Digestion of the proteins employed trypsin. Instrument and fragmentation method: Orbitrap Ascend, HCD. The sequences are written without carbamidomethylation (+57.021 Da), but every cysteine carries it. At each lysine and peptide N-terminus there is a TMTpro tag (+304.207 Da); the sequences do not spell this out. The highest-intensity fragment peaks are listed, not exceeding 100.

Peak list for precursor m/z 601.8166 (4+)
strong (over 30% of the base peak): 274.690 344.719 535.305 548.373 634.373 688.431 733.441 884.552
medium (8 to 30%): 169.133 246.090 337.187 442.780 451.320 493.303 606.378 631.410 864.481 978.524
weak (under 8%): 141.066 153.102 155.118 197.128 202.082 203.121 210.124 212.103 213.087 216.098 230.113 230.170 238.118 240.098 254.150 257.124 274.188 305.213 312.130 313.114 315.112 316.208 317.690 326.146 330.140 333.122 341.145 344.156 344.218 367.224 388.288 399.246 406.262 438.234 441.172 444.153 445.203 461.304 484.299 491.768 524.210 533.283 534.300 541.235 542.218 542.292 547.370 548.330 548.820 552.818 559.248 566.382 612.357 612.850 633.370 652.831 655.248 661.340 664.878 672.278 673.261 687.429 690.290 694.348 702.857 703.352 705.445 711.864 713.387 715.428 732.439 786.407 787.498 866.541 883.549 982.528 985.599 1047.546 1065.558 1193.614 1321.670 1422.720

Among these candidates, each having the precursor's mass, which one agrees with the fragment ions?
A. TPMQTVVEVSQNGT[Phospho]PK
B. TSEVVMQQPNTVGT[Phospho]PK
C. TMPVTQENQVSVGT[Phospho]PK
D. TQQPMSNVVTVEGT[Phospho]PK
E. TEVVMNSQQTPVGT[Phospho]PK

E, that is, TEVVMNSQQTPVGT[Phospho]PK. Matched b and y ions per candidate: 5 for A, 6 for B, 5 for C, 5 for D and 17 for E.

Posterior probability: 99%
Explained peaks: 169.133 is PV-CO internal | 197.128 is PV internal | 202.082 is NS internal | 212.103 is QT-H2O internal | 216.098 is SQ internal | 230.113 is QT internal | 246.090 is MN internal | 254.150 is PVG internal | 257.124 is QQ internal | 274.690 is y2^2 | 305.213 is whole tag | 312.130 is NSQ-H2O internal | 315.112 is MNS-H2O internal | 316.208 is y3-H3PO4^2 | 326.146 is SQQ-H2O internal | 330.140 is NSQ internal | 333.122 is MNS internal | 344.156 is SQQ internal | 344.719 is y4-H3PO4^2 | 406.262 is b1 | 442.780 is y6-H3PO4^2 | 445.203 is SQQT internal | 451.320 is y1 | 491.768 is y6^2 | 493.303 is y7-H3PO4^2 | 533.283 is y7-H2O^2 | 535.305 is b2 | 542.292 is y7^2 | 548.373 is y2 | 606.378 is a3 | 631.410 is y3-H3PO4 | 634.373 is b3 | 661.340 is y9-H2O^2 | 664.878 is y10-H3PO4^2 | 688.431 is y4-H3PO4 | 705.445 is a4 | 715.428 is b4-H2O | 733.441 is b4 | 786.407 is y4 | 787.498 is y5-H3PO4 | 864.481 is b5 | 884.552 is y6-H3PO4 | 978.524 is b6 | 982.528 is y6 | 985.599 is y7-H3PO4 | 1047.546 is b7-H2O | 1065.558 is b7 | 1193.614 is b8 | 1321.670 is b9 | 1422.720 is b10